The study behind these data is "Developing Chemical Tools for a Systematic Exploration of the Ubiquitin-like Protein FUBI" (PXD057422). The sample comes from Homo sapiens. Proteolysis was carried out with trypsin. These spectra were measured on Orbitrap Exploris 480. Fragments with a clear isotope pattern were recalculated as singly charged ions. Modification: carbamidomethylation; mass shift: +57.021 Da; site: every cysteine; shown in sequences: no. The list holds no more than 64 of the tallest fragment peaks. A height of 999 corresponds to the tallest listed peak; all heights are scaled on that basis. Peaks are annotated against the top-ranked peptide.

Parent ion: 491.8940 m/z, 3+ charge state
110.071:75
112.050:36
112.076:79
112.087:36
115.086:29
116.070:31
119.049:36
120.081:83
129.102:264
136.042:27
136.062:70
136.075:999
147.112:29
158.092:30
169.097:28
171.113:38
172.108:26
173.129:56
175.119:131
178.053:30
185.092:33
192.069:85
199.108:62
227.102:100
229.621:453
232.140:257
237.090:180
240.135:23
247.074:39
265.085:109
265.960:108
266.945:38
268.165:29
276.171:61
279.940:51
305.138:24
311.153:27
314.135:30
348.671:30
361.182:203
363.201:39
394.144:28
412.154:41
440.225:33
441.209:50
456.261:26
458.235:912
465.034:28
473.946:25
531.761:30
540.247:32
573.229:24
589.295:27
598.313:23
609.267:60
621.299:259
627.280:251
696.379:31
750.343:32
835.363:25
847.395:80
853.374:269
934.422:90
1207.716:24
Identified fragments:
- 112.087: imm. R-NH3
- 120.081: imm. F
- 136.042: a1
- 136.075: imm. Y
- 158.092: y1-NH3
- 175.119: y1
- 185.092: internal SP
- 199.108: internal PE-CO
- 227.102: internal PE
- 229.621: y4++
- 232.140: y2
- 237.090: a2
- 247.074: b2-H2O
- 265.085: b2
- 276.171: internal FK
- 305.138: b5-H2O++
- 311.153: y5++
- 314.135: internal SPE
- 361.182: y3
- 363.201: internal FKS
- 394.144: b3-H2O
- 412.154: b3
- 440.225: y4-H2O
- 441.209: y4-NH3
- 458.235: y4
- 531.761: y9++
- 540.247: b4
- 609.267: b5-H2O
- 621.299: y5
- 627.280: b5
- 750.343: y6
- 835.363: b7-H2O
- 847.395: y7
- 853.374: b7
- 934.422: y8
Best match: M[Dioxidation]TFKSPEYPEGR [probable, 90%]
Chemical formula: C64H96N16O22S; Protein: Acetyl-CoA carboxylase 1 (ACACA, Q13085); Organism: Homo sapiens; Order taken from the database: M1-T2